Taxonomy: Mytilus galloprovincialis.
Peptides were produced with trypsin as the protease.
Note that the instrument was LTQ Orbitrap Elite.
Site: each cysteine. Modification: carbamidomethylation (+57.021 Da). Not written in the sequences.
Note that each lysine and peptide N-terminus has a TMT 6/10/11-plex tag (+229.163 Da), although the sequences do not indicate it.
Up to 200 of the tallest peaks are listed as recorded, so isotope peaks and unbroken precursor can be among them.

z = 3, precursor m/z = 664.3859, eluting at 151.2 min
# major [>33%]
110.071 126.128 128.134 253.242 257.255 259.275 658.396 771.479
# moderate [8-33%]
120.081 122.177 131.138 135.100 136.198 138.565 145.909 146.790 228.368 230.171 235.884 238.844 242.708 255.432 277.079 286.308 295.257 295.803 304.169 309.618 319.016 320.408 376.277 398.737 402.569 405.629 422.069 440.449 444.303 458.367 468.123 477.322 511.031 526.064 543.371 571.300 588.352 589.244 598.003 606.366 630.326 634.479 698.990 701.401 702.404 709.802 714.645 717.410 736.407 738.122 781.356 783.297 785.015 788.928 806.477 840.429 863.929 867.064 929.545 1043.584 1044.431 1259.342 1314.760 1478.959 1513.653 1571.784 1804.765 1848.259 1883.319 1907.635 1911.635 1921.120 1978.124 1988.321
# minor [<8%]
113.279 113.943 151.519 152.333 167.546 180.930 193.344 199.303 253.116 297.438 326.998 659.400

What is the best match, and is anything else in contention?
#1 TLVDLTGNAASIETK [very strong, 99%]

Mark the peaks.
126.13  reporter ion
128.13  reporter ion
131.14  reporter ion
230.17  cleaved tag
376.28  y(1)
444.30  b(2)
477.32  y(2)
543.37  b(3)
588.35  y(3)-H2O
606.37  y(3)
658.40  b(4)
659.40  b(4) iso1
771.48  b(5)
806.48  y(5)
929.55  b(7)
1043.58  b(8)

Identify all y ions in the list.
y1, y2, y3 and y5.

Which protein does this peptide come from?
RRM domain-containing protein (MGAL_10B048552, A0A8B6E7S3), residues 190 to 204.

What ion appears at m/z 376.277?
m/z 376.277 is assigned as y(1), that is, the last residue (K), charge 1+.